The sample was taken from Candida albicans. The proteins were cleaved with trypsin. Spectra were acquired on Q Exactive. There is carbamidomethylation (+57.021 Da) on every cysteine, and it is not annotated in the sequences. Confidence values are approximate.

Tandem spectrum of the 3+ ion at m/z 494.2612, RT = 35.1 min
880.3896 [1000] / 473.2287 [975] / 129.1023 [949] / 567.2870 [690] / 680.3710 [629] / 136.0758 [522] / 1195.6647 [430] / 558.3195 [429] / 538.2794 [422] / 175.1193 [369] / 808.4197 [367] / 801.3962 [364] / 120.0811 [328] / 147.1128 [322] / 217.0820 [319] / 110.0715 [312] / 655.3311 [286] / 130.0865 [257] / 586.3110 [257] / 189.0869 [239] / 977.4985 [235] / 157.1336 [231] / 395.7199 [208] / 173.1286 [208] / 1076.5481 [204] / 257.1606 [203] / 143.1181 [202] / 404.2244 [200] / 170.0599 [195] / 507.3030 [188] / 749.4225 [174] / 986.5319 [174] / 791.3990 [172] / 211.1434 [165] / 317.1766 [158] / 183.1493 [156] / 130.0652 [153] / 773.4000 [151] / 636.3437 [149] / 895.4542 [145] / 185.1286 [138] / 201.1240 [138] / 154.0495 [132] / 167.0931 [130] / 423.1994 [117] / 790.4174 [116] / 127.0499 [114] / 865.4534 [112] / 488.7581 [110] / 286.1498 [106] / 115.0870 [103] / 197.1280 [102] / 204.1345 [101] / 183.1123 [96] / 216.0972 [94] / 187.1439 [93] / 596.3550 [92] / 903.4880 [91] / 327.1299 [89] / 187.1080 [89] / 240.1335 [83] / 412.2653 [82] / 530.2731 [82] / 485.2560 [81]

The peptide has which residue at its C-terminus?
R = arginine.

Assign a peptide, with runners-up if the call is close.
RMANISQLYTQR
Posterior probability: 0.99

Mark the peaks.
[(136.0758, "imm Y"), (175.1193, "y1"), (286.1498, "y2-NH3"), (395.7199, "y6-H2O²⁺"), (404.2244, "y3"), (473.2287, "b4"), (530.2731, "b9-H2O²⁺"), (558.3195, "a5"), (567.2870, "y4"), (586.3110, "b5"), (655.3311, "b6-H2O"), (680.3710, "y5"), (790.4174, "y6-H2O"), (791.3990, "y6-NH3"), (801.3962, "b7"), (808.4197, "y6"), (895.4542, "y7")]